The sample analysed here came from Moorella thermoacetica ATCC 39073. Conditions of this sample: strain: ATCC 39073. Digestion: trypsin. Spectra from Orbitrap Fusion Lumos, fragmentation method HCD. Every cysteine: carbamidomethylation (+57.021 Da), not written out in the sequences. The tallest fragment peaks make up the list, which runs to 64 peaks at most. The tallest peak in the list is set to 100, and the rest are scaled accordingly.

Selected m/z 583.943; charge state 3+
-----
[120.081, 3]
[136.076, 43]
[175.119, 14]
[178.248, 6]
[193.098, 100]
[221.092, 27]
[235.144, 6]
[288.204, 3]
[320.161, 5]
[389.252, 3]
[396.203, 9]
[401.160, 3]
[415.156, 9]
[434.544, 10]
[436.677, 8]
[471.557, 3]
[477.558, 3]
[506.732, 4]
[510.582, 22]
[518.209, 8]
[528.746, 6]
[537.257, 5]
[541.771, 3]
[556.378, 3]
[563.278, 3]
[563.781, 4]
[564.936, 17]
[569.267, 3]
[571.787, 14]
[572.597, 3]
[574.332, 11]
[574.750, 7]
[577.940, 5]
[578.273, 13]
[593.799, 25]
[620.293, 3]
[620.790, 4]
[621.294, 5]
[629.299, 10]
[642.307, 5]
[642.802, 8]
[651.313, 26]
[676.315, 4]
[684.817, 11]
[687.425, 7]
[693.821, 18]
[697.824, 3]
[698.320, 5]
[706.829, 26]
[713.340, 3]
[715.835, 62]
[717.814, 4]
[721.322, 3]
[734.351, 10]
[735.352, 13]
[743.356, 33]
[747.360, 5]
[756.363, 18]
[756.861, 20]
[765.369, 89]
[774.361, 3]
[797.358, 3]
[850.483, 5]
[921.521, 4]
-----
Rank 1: not identified
Neutral mass: 1748.807 Da